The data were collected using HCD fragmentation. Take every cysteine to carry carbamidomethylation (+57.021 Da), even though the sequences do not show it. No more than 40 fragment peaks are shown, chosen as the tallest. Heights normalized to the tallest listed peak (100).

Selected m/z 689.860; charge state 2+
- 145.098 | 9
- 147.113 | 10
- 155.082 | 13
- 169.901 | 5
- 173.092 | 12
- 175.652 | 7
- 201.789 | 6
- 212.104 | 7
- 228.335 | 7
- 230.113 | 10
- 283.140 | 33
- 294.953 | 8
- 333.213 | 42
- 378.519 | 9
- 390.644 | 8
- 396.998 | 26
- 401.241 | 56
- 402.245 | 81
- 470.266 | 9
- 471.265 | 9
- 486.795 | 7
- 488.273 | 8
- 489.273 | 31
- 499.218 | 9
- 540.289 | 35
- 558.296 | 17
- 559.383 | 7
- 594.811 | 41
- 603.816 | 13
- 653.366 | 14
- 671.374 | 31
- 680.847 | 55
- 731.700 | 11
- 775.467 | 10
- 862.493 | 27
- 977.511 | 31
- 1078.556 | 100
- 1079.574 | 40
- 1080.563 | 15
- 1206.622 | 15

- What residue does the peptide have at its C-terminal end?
  K (lysine).

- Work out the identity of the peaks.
  1078.556 → y10
680.847 → parent-H2O(2+)
333.213 → y3
594.811 → y11-H2O(2+)
283.140 → b3-H2O
977.511 → y9
862.493 → y8
1206.622 → y11
603.816 → y11(2+)
155.082 → b2-H2O
173.092 → b2
147.113 → y1
230.113 → internal-TQ
145.098 → a2
499.218 → b5-H2O
559.383 → y5
212.104 → internal-TQ-H2O

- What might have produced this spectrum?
  ATQTDSSEILSVK (prob. 0.99)